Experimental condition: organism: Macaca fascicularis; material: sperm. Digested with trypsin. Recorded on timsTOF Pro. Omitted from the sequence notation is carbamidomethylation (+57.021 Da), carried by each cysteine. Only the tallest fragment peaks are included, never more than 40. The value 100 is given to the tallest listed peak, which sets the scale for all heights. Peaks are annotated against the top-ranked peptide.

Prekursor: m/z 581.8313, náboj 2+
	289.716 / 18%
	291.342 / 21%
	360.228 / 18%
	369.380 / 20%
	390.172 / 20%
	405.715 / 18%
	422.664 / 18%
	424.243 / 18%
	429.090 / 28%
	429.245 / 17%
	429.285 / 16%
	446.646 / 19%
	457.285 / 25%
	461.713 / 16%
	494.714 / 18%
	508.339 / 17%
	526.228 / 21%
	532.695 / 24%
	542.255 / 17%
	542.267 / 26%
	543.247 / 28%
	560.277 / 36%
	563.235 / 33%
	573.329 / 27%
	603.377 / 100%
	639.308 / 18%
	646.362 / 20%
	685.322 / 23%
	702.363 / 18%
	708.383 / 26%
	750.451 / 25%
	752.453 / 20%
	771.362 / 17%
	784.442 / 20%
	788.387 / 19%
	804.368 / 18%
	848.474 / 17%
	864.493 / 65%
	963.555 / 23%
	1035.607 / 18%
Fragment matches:
  424.243 y7-NH3 2+
  542.267 b5-H2O
  543.247 b5-NH3
  560.277 b5
  573.329 p-NH3 2+
  603.377 y5
  639.308 b6-H2O
  750.451 y6
  864.493 y7
  963.555 y8
Top candidate: QAVNFPFLVK (80%) or something else (20%)
Measured neutral mass: 1161.648 Da